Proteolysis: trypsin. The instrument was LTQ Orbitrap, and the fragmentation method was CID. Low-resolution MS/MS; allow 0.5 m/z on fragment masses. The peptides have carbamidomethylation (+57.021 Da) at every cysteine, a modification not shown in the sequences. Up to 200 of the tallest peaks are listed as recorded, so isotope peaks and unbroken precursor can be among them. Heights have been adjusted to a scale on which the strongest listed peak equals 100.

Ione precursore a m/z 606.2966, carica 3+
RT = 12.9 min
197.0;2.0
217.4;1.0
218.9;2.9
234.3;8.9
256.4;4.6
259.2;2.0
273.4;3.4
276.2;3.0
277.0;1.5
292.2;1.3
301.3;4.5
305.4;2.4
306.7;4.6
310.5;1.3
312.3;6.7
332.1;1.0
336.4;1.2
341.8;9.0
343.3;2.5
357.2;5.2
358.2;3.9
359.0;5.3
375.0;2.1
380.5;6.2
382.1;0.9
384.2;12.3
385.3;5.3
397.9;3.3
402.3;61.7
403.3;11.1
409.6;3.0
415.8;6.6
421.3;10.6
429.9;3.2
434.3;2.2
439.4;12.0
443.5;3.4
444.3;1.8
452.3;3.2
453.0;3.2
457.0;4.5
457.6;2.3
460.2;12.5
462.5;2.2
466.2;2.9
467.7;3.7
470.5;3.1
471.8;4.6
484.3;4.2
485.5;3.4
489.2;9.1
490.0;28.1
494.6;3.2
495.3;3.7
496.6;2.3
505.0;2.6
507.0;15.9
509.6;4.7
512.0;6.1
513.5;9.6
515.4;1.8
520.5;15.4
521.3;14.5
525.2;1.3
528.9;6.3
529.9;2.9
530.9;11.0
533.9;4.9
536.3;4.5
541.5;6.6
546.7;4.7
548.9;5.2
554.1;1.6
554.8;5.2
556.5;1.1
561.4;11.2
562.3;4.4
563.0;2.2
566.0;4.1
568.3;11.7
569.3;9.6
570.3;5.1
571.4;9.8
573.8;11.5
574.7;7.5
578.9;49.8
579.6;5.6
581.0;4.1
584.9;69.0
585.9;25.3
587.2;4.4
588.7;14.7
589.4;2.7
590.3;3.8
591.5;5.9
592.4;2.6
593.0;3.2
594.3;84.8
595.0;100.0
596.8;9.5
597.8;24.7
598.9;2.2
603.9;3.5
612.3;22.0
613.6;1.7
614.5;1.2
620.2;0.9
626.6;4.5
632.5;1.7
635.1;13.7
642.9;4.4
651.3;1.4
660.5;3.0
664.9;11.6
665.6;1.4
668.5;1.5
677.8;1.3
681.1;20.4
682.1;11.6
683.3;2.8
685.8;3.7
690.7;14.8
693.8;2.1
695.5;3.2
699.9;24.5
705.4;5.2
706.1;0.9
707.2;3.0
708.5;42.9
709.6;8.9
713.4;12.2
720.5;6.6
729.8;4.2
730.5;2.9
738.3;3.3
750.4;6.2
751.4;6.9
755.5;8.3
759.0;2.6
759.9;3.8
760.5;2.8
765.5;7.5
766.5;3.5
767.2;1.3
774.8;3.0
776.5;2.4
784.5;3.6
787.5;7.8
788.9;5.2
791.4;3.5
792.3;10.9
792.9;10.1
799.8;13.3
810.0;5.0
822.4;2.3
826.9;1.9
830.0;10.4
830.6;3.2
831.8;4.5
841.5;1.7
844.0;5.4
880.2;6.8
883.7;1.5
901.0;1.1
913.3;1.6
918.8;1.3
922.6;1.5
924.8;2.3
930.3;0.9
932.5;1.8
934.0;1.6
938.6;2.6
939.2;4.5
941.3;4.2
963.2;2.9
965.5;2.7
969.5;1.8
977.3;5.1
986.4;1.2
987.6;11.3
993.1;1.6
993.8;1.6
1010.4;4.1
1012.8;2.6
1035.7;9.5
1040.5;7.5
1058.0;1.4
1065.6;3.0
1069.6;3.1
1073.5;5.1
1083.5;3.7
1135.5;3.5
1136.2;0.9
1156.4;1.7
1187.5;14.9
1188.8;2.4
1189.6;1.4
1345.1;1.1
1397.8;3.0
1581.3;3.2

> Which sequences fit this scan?
1. EGRNPQTGM[+15.9949]AM[+15.9949]PIPASK (99%)

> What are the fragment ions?
234.3	y2
341.8	b6^2
384.2	y4-18
402.3	y4
403.3	y4 iso1
489.2	y9^2
568.3	y11^2
594.3	b11-18^2 or y6-18
612.3	y6
681.1	y13^2
708.5	b13^2
792.3	b15^2
987.6	b9
1135.5	y11
1187.5	b11-18

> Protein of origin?
DNA-binding protein HU (hup, A0A136WHS5, Anaerotignum neopropionicum), residues 59 to 75.

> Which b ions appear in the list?
b6, b9, b13 and b15.

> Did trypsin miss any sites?
1 found, after R3.

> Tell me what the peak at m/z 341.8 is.
The signal at m/z 341.8 is annotated b6^2: the first 6 residues (EGRNPQ), charge 2+.